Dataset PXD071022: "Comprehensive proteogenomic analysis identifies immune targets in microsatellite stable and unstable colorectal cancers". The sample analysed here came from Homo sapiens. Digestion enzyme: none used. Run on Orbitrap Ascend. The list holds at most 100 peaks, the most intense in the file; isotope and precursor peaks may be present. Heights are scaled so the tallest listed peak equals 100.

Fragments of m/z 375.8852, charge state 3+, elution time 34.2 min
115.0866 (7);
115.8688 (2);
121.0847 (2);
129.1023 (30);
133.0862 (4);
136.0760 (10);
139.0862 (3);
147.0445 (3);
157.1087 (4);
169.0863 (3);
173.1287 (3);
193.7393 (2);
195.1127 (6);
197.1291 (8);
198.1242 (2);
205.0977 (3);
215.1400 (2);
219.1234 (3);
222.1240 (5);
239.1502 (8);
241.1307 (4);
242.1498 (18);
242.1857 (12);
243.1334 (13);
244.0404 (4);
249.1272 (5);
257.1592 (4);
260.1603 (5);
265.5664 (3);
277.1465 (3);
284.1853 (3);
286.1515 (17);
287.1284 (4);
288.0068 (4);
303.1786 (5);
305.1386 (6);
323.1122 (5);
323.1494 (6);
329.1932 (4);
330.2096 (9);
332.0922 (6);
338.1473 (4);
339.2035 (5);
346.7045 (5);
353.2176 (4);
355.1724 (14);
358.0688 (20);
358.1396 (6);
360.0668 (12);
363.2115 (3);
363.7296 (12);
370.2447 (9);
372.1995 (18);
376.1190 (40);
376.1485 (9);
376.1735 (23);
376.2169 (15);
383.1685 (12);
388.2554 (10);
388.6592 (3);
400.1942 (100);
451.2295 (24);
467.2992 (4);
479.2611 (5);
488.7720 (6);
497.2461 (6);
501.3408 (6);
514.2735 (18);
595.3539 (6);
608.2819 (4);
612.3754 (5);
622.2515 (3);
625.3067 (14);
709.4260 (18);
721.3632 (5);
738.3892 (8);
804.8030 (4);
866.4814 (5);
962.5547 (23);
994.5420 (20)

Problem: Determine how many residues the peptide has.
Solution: A total of 9 residues.

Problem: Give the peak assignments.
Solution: 242.1498 y_2-H2O; 242.1857 int(LK); 243.1334 y_2-NH3; 249.1272 b_4++; 257.1592 int(KQ); 260.1603 y_2; 286.1515 b_2; 339.2035 int(PQL); 363.7296 y_6++; 370.2447 y_3-H2O; 372.1995 a_3; 383.1685 b_3-NH3; 388.2554 y_3; 400.1942 b_3; 467.2992 int(PQLK); 488.7720 b_8-H2O++; 497.2461 b_4; 501.3408 y_4; 595.3539 int(PQLKQ); 608.2819 b_5-NH3; 612.3754 y_5-NH3; 625.3067 b_5; 709.4260 y_6-NH3; 721.3632 b_6-NH3; 738.3892 b_6; 866.4814 b_7; 994.5420 b_8

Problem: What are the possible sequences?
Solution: RENPQLKQI
Match probability: 99%

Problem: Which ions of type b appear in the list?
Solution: b2, b3, b4, b5, b6, b7 and b8.